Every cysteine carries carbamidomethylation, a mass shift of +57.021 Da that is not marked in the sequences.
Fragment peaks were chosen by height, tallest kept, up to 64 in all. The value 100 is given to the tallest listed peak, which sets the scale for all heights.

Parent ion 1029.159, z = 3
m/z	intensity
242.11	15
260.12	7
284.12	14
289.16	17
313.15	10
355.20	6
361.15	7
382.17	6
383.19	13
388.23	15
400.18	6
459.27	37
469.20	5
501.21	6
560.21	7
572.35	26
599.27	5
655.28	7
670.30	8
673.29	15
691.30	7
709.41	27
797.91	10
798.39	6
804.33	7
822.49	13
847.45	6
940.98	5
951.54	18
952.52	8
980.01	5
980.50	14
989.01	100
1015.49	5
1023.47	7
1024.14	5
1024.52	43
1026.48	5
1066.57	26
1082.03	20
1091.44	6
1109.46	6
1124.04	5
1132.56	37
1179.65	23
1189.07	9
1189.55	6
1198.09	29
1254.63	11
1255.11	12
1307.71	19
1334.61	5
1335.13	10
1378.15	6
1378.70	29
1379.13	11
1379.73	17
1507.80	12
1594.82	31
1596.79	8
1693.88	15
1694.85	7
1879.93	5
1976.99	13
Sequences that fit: {"TASASCLMTDAPGEVSEAQLDELHLAVNR": "99%"}
Modifications: only the fixed ones
Calculated mass: 3084.4492 Da
Explained intensity: 82%
Cleavages seen: 22 of 28
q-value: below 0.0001
Source protein: Aspartate--tRNA(Asp/Asn) ligase (aspS, A0ABM5LZS3)
Position in protein: 560-588
Taxon: Bacillus atrophaeus
Measured neutral mass: 3084.455 Da
Residues the ladder does not order: T1-S3, S5-C6, G13-E14, E17-A18, N28-R29
Peaks accounted for:
- b3-H2O, 242.11
- b3, 260.12
- DAP internal, 284.12
- y2, 289.16
- b4-H2O, 313.15
- y6++, 355.20
- SCL internal, 361.15
- PGEV internal, 383.19
- y3, 388.23
- b5-H2O, 400.18
- y4, 459.27
- b6-H2O, 560.21
- y5, 572.35
- PGEVSE internal, 599.27
- b7-H2O, 673.29
- b7, 691.30
- y6, 709.41
- y14++, 797.91
- b8-H2O, 804.33
- y7, 822.49
- y15++, 847.45
- y8, 951.54
- y18-H2O++, 980.01
- y18-NH3++, 980.50
- y18++, 989.01
- p-NH3+++, 1023.47
- y19++, 1024.52
- y9, 1066.57
- y20++, 1082.03
- b11-H2O, 1091.44
- b11, 1109.46
- y21-NH3++, 1124.04
- y21++, 1132.56
- y10, 1179.65
- y22-H2O++, 1189.07
- y22-NH3++, 1189.55
- y22++, 1198.09
- y23++, 1254.63
- y11, 1307.71
- y25++, 1378.15
- y13, 1507.80
- y14, 1594.82
- y15, 1693.88
- y17, 1879.93
- y18, 1976.99

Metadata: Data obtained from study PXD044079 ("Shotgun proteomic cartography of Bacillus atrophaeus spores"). The sample comes from Bacillus atrophaeus ATCC 9372. Recorded for this sample: strain: ATCC 9372; material: spores; extract: SDS-PAGE single band, trypsin digest. Digestion of the proteins employed trypsin. Mass spectrometer: Q Exactive HF.